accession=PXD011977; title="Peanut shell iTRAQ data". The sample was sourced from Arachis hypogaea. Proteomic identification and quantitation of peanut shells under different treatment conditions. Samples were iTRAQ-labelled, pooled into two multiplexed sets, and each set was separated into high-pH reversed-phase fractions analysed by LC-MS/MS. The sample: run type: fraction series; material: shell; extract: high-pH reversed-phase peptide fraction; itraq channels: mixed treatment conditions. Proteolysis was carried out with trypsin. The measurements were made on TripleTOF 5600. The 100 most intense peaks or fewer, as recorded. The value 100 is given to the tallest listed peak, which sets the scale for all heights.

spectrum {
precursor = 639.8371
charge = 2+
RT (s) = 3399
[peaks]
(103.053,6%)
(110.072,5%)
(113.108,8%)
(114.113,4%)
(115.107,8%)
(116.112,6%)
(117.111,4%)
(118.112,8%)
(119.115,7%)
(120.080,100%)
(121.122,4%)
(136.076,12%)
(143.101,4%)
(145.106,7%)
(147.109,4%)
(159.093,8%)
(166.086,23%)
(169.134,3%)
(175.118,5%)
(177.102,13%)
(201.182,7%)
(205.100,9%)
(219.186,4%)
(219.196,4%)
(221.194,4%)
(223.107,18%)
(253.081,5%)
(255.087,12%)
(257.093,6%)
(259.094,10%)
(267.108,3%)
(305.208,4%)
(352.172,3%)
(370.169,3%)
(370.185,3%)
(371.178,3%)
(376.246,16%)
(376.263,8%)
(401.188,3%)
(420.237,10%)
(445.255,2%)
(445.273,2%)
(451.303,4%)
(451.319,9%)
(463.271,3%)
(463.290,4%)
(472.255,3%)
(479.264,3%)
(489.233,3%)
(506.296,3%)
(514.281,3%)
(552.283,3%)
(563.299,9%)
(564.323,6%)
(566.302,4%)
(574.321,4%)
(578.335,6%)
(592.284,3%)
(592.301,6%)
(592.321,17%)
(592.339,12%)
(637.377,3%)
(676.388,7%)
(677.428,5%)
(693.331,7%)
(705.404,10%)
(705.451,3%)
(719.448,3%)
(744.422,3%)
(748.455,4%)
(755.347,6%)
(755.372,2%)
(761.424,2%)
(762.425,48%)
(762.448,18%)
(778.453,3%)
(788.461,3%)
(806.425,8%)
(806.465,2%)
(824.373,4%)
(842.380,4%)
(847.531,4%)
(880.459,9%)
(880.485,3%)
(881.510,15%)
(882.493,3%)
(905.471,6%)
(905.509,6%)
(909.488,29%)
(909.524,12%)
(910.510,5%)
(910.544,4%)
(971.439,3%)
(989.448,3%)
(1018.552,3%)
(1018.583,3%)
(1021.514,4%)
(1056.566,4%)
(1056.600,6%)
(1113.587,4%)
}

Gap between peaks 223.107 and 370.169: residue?
The gap amounts to 147.062; the matching residue is phenylalanine (F) at residue mass 147.068.

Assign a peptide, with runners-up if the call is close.
[+304.2054]-ASELGFFGF
Posterior probability: 0.99

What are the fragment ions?
tag reporter (113.108) | tag reporter (114.113) | tag reporter (115.107) | tag reporter (116.112) | tag reporter (117.111) | tag reporter (118.112) | tag reporter (119.115) | tag reporter (121.122) | y1 (166.086) | y2 (223.107) | y3 (370.169) | b1 (376.246) | b2-H2O (445.273) | b2 (463.290) | a3 (564.323) | b3-H2O (574.321) | b3 (592.321) | b4 (705.404) | b5-H2O (744.422) | b5 (762.425) | b6 (909.488) | b7 (1056.566) | b8 (1113.587)

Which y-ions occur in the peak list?
y1, y2 and y3.